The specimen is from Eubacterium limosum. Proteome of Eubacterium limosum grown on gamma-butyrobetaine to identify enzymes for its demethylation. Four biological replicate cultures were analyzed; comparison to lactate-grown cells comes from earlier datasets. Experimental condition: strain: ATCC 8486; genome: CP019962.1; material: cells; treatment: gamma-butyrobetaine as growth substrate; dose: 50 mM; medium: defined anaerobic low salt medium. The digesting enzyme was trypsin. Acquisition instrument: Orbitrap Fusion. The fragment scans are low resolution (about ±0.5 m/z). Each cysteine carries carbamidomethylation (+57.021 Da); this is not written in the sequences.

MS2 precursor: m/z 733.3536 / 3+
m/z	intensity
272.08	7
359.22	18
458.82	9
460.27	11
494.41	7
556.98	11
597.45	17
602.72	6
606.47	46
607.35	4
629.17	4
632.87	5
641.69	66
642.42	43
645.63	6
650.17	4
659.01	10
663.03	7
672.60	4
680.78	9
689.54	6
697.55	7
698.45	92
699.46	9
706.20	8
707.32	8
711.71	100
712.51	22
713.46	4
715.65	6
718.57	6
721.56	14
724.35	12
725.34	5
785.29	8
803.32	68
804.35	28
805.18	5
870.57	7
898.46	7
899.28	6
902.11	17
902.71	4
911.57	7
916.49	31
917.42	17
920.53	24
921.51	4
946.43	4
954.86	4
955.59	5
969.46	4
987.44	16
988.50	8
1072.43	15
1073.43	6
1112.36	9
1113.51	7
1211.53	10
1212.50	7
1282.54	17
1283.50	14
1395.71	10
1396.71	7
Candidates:
1. QMFGAEGYEVVAIN(deam)DLTSPR (prob. 75%)
2. anything else (prob. 25%)
Observed mass: 2197.039 Da
Assignments:
y2	272.08
y3	359.22
y8²⁺	458.82
y4	460.27
y9²⁺	494.41
b10²⁺	556.98
b11-H2O²⁺	597.45
b11²⁺	606.47
b12-H2O²⁺	632.87
b12²⁺	641.69
b13-H2O²⁺	689.54
b13²⁺	698.45
y7	803.32
y7 13C	804.35
y8-H2O	898.46
b17-H2O²⁺	911.57
y8	916.49
y8 13C	917.42
b17²⁺	920.53
y9	987.44
y9 13C	988.50
b10	1112.36
b10 13C	1113.51
b11	1211.53
b11 13C	1212.50
b12	1282.54
b12 13C	1283.50
b13	1395.71
b13 13C	1396.71